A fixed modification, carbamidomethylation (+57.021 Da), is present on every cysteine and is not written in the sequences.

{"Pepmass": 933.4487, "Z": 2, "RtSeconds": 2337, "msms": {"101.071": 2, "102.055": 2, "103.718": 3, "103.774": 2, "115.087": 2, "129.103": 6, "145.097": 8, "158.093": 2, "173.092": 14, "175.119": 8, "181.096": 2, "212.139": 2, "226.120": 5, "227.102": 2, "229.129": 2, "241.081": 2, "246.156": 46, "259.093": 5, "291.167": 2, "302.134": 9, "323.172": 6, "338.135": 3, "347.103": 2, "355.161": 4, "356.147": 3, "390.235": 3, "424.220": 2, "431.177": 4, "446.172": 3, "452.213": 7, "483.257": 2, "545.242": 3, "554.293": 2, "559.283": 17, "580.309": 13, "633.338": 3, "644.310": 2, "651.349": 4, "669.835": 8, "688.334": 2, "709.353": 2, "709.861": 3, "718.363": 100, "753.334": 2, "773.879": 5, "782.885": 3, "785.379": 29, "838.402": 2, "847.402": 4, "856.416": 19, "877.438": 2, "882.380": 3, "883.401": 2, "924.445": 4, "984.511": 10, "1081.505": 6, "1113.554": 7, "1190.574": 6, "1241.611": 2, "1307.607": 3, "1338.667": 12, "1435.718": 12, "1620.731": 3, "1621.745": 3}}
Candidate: TAEEPPQEKAPEPTDAR [almost certain]
Mods: none; Cleavages seen: 12 of 16; Organism: Homo sapiens; Precursor neutral mass: 1864.883 Da; Residues the ladder does not order: T1-A2, P11-E12, P13-D15
Labelled peaks: imm Q = 101.07 | imm E = 102.06 | a2 = 145.10 | y1-NH3 = 158.09 | b2 = 173.09 | y1 = 175.12 | internal-PQ = 226.12 | internal-EP = 227.10 | y2-NH3 = 229.13 | internal-EE-H2O = 241.08 | y2 = 246.16 | internal-EE = 259.09 | b3 = 302.13 | internal-PPQ = 323.17 | internal-EEP-H2O = 338.14 | internal-PQE = 355.16 | internal-EEP = 356.15 | b4 = 431.18 | internal-EPPQ = 452.21 | internal-PQEK = 483.26 | internal-PQEKA = 554.29 | y5 = 559.28 | internal-PPQEK = 580.31 | internal-PPQEKA = 651.35 | y12 2+ = 669.84 | y13-H2O 2+ = 709.35 | y13-H2O 2+ isotope = 709.86 | y13 2+ = 718.36 | y14-H2O 2+ = 773.88 | y14 2+ = 782.89 | y7 = 785.38 | y8-H2O = 838.40 | y15 2+ = 847.40 | y8 = 856.42 | b8 = 882.38 | prec-H2O 2+ = 924.45 | y9 = 984.51 | y10 = 1113.55 | y11 = 1241.61 | b12 = 1307.61 | y12 = 1338.67 | y13 = 1435.72 | b15 = 1620.73 | b15 isotope = 1621.75

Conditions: The study covers Escherichia coli and Homo sapiens. Recorded for this sample: strain: HEK-293; material: cells; method: Q Exactive, data-dependent HCD, unlabeled. The protein sample was treated with trypsin for digestion. Spectra were acquired by HCD fragmentation.